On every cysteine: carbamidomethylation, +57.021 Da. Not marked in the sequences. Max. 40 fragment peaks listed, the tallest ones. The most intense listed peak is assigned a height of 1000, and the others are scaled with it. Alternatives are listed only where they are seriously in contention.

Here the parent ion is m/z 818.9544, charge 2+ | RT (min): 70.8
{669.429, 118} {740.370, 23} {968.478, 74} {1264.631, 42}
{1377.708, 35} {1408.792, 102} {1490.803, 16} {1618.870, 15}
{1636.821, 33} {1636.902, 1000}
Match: IDGRPSNIDPAQLLK (confidence 0.90)
Modified residues: none | Formula: C71H121N21O23 | Monoisotopic mass: 1635.8944 Da | Error: -0.1 ppm | Intensity explained: 97% | Bond coverage: 6 of 14 | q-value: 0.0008 | Observed mass: 1635.894 Da | Peptide ends: one end was not made by the enzyme
Ions assigned: 669.429 (y6), 1408.792 (y13), 740.370 (b7), 968.478 (b9 +ID), 1264.631 (b12 +PAQ), 1377.708 (b13 +L), 1490.803 (b14 +L), 1636.902 (prec)

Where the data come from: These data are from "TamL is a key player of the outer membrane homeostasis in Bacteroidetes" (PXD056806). The sample was sourced from Flavobacterium johnsoniae. Experimental condition: medium: CYE medium. The proteins had been digested by trypsin. Which instrument? timsTOF Pro.